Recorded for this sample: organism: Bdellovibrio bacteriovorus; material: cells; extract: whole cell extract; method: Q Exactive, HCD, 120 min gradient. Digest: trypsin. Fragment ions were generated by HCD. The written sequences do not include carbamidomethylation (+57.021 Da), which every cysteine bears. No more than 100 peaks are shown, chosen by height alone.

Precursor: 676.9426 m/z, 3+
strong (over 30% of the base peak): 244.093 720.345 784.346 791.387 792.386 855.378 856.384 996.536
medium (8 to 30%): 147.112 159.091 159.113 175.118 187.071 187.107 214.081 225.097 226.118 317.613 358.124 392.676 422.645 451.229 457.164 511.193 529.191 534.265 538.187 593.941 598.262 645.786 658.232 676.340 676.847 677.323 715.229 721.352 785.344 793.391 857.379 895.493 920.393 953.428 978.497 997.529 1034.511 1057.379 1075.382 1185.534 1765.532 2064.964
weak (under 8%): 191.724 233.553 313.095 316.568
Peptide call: SHDGNM[Oxidation]GESGSVAWM[Oxidation]FER
Certainty: 99%
Chemical formula: C83H121N25O31S2 | Bonds covered: 11 of 17 | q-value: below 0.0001 | Protein: Probable transcriptional regulatory protein Bd1964 (Bd1964, P62033) | Location: 116-133 | Precursor neutral mass: 2027.806 Da | Order not fixed by the main ion series: S1-H2, D3-N5, S9-S11, F16-E17
Assignments: [(159.091, "W immonium"), (159.113, "internal-SV-CO"), (175.118, "y1"), (187.071, "internal-GE"), (187.107, "internal-SV"), (225.097, "b2"), (226.118, "y3++"), (358.124, "b7++"), (392.676, "y5++"), (422.645, "b8++"), (451.229, "y3"), (457.164, "b9-H2O++"), (511.193, "b5"), (529.191, "b11-H2O++"), (534.265, "y4-CH4SO"), (538.187, "b11++"), (598.262, "y4"), (658.232, "b6"), (720.345, "y5-CH4SO"), (721.352, "y5-CH4SO isotope"), (784.346, "y5"), (785.344, "y5 isotope"), (855.378, "y6"), (856.384, "y6 isotope"), (1057.379, "b11-H2O"), (1075.382, "b11"), (1185.534, "y10")]